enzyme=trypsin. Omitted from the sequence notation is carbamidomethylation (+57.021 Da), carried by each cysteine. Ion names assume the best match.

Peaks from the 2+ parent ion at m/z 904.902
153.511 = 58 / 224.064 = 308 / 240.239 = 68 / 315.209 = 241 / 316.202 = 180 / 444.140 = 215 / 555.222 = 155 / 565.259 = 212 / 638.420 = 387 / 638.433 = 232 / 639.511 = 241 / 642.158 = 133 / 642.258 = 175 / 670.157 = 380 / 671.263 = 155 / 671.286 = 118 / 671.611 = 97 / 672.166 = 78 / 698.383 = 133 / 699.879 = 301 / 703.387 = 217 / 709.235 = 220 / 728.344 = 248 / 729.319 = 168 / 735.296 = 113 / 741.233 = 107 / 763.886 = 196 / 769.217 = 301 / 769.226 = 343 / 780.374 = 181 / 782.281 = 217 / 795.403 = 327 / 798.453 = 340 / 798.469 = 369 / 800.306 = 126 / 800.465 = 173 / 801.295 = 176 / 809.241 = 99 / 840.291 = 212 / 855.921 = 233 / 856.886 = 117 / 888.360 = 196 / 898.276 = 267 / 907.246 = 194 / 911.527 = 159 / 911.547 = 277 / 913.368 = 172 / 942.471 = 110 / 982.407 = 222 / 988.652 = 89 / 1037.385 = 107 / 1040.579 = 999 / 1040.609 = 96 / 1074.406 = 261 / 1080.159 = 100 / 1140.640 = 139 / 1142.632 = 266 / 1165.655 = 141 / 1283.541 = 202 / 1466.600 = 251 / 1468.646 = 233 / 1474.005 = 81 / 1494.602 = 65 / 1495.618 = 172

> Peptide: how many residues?
Residue count: 15.

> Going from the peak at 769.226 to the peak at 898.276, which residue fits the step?
The step is 129.050; glutamate (E) has residue mass 129.043 and matches it.

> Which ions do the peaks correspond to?
y6 at 638.420; y7 at 798.453; y8 at 911.547; y9 at 1040.579; y13^2+ at 763.886; b5 at 670.157; b6 at 769.226; b7 at 898.276; b12 at 1494.602; b8-H3PO4 at 913.368; b11-H3PO4 at 1283.541; a6 at 741.233; a12 at 1466.600; parent-H3PO4^2+ at 855.921

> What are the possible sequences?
{"S[+79.9663]DEEEVELCPILPAK": "very high, 99%"}

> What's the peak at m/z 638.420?
Peak at m/z 638.420, assigned y6: the last 6 residues (PILPAK), charge 1+.

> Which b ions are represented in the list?
b5, b6, b7 and b12.

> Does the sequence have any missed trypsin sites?
The peptide contains none.

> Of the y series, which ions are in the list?
y6, y7, y8, y9 and y13.